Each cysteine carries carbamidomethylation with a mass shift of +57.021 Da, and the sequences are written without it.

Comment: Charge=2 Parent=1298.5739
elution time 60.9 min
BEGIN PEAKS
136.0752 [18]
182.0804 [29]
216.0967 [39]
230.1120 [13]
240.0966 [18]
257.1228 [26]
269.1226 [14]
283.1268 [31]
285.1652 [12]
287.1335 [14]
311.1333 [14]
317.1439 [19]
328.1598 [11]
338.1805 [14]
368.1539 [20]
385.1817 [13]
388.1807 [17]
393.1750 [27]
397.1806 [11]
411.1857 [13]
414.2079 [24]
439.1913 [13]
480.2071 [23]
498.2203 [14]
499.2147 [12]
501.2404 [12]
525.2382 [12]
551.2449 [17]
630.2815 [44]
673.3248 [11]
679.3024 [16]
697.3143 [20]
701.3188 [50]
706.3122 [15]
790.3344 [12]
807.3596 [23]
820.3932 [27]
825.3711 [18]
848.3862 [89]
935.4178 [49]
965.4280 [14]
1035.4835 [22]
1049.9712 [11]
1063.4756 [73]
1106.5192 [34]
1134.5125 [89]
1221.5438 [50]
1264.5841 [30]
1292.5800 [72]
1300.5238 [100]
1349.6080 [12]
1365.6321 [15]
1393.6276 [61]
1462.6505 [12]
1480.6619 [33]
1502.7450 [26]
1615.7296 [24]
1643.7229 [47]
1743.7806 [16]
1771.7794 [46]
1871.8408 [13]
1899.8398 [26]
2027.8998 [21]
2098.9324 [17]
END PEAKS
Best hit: RQESEAFSQASATSYQQQASQTY
Confidence: 99%
Formula: C108H162N32O43
Monoisotopic mass: 2595.1474 Da
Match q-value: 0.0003
Source protein: Myomesin-1 (Myom1, Q62234)
Position in protein: 55-77
Species: Mus musculus
Neutral mass: 2595.133 Da
Residues whose order the peaks leave open: R1-Q2
Assignments: 136.08 [imm Y]; 182.08 [y1]; 216.10 [int. SQ]; 230.11 [int. QT]; 257.12 [int. QQ]; 269.12 [int. SQA-H2O]; 283.13 [y2]; 285.17 [b2]; 287.13 [int. SQA]; 317.14 [int. SQT]; 328.16 [int. QQA]; 385.18 [int. QQQ]; 388.18 [int. ASQT]; 393.18 [y3-H2O]; 397.18 [b3-NH3]; 411.19 [y3]; 414.21 [b3]; 480.21 [y4-H2O]; 498.22 [y4]; 501.24 [b4]; 551.24 [y5-H2O]; 630.28 [b5]; 673.32 [a6]; 679.30 [y6-H2O]; 697.31 [y6]; 701.32 [b6]; 807.36 [y7-H2O]; 820.39 [a7]; 825.37 [y7]; 848.39 [b7]; 935.42 [b8]; 1035.48 [a9]; 1049.97 [b19++]; 1063.48 [b9]; 1106.52 [a10]; 1134.51 [b10]; 1221.54 [b11]; 1264.58 [a12]; 1292.58 [b12]; 1365.63 [a13]; 1393.63 [b13]; 1462.65 [y13]; 1480.66 [b14]; 1615.73 [a15]; 1643.72 [b15]; 1743.78 [a16]; 1771.78 [b16]; 1871.84 [a17]; 1899.84 [b17]; 2027.90 [b18]; 2098.93 [b19]

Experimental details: The analysed material came from Mus musculus. The sample: strain: C57BL/6J; material: quadriceps muscle; extract: multiplexed kinase inhibitor bead enrichment. The peptides result from digestion with trypsin. Instrument: Q Exactive HF, HCD.